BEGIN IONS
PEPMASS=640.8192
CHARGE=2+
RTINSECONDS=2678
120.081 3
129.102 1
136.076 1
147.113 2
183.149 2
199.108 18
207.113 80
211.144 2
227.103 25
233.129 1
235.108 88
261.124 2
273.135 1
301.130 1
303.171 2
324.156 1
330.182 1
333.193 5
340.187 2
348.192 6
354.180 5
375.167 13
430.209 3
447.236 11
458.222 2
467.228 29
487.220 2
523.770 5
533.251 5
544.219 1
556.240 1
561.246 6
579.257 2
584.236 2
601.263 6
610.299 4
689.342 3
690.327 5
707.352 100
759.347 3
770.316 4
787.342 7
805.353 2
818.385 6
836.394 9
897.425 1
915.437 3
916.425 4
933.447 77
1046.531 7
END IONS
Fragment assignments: Imm-F (120.081), y1-18 (129.102), Imm-Y (136.076), y1 (147.113), int(LP-28) (183.149), int(PE-28) (199.108), a2 (207.113), int(LP) (211.144), int(PE) (227.103), int(PY-28) (233.129), b2 (235.108), int(PY) (261.124), int(NW-28) (273.135), int(NW) (301.130), int(PEP) (324.156), b3-18 (330.182), y2 (333.193), int(LPE) (340.187), b3 (348.192), y5^2 (354.180), int(PYN) (375.167), y3-17 (430.209), y3 (447.236), y7-18^2 (458.222), y7^2 (467.228), int(PEPY) (487.220), y8^2 (523.770), int(PYNW) (561.246), int(PEPYN) (601.263), y4 (610.299), y5-17 (690.327), y5 (707.352), int(PEPYNW) (787.342), y6-18 (818.385), y6 (836.394), y7-18 (915.437), y7-17 (916.425), y7 (933.447), y8 (1046.531)
Proposed peptide: SFLPEPYNWK
Est. probability: 0.99
PTMs: none; Calculated monoisotopic mass: 1279.6237 Da; Mass error: +0.1 ppm; Explained intensity: 95%; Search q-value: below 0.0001; Neutral mass: 1279.624 Da; Residues the ladder does not order: S1-F2

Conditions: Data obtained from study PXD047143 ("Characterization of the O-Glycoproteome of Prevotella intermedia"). Sample: Prevotella intermedia ATCC 25611 = DSM 20706. Sample conditions: strain: ATCC 25611. The peptides come from proteins digested with trypsin. Instrument = Orbitrap Fusion Lumos.